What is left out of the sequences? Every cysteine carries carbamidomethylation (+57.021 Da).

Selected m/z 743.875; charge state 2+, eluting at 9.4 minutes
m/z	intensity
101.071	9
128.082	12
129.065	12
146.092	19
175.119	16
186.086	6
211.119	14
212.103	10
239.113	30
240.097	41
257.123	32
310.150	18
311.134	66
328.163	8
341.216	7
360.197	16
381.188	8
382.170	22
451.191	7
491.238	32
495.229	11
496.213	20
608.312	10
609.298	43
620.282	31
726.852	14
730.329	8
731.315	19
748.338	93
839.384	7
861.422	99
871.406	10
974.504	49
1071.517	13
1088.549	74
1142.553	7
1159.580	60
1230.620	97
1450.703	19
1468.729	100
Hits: {"QQAANLIQEMGQR": "99%"}
Modified residues: none
Monoisotopic mass: 1485.7358 Da
Intensity explained: 81%
Cleavages seen: 10 of 12
Residues whose order the peaks leave open: G11-Q12
Peaks accounted for: 175.119 = y1, 360.197 = y3, 491.238 = y4, 620.282 = y5, 748.338 = y6, 861.422 = y7, 974.504 = y8, 1088.549 = y9, 1159.580 = y10, 1230.620 = y11, 257.123 = b2, 328.163 = b3, 730.329 = y6-H2O, 731.315 = y6-NH3, 1071.517 = y9-NH3, 1142.553 = y10-NH3, 239.113 = b2-H2O, 240.097 = b2-NH3, 310.150 = b3-H2O, 311.134 = b3-NH3, 381.188 = b4-H2O, 382.170 = b4-NH3, 495.229 = b5-H2O, 496.213 = b5-NH3, 608.312 = b6-H2O, 609.298 = b6-NH3, 101.071 = a1, 186.086 = internal-AN, 341.216 = internal-NLI

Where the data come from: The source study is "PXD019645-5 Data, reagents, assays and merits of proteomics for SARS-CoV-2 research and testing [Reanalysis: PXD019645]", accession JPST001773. Deep-scale proteomes of cell line models used in SARS-CoV-2 research (Calu-3, Caco-2, ACE2-transfected A549, Vero E6) and proteome changes upon viral infection of Vero E6 cells, reanalysed here. Protein cleavage by trypsin. Acquisition instrument: Orbitrap Fusion Lumos.